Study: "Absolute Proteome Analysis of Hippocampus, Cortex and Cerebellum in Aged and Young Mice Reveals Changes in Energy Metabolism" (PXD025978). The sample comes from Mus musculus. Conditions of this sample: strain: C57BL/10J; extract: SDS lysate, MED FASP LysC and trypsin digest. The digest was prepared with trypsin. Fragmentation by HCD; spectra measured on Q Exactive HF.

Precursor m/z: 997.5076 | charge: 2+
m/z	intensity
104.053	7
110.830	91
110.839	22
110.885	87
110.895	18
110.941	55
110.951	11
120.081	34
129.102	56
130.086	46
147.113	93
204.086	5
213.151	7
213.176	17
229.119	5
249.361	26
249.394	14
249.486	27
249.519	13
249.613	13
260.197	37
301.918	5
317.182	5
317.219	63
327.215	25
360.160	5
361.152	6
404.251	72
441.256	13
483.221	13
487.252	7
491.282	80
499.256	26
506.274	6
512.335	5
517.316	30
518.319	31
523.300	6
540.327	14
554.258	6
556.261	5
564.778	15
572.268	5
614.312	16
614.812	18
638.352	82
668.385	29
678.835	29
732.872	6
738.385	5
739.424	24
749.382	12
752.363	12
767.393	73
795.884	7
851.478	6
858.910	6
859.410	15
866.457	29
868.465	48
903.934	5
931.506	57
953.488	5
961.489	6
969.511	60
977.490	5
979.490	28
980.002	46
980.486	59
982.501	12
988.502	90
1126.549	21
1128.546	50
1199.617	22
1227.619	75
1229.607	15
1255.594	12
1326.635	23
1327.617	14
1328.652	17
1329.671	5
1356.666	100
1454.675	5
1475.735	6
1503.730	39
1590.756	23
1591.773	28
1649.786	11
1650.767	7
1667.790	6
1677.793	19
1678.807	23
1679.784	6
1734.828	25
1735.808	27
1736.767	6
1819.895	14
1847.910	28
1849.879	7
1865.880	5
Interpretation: GLRNVQAEEMVEFSSGLK
Match confidence: 0.99
Runners-up: none in contention
Mods: none
Formula: C85H140N24O29S
Calculated monoisotopic mass: 1992.9939 Da
Precursor error: +3.4 ppm
Explained intensity: 66%
Bond coverage: 15 of 17
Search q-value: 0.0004
Species: Mus musculus
Explained peaks:
ion	m/z
y1	147.113
y2	260.197
y3	317.219
y4	404.251
y5	491.282
y6	638.352
y7	767.393
y8	866.457
y10	1126.549
y11	1255.594
y12	1326.635
y13	1454.675
y15	1667.790
b3	327.215
b4	441.256
b5	540.327
b6	668.385
b7	739.424
b8	868.465
b9²⁺	499.256
b10	1128.546
b10²⁺	564.778
b11	1227.619
b11²⁺	614.312
b12	1356.666
b12²⁺	678.835
b13	1503.730
b13²⁺	752.363
b14	1590.756
b14²⁺	795.884
b15	1677.793
b16	1734.828
b17	1847.910
y1-H2O	129.102
y1-NH3	130.086
y7-H2O	749.382
y15-H2O	1649.786
y15-NH3	1650.767
y16-NH3²⁺	903.934
b5-NH3	523.300
b9-H2O	979.490
b9-NH3	980.486
b10-NH3²⁺	556.261
b16-H2O²⁺	858.910
a5	512.335
a11	1199.617
a13	1475.735
a17	1819.895
precursor-H2O²⁺	988.502
int VE	229.119
int EMV	360.160
imm(M)	104.053
imm(F)	120.081
b11²⁺ 13C	614.812
b15 13C	1678.807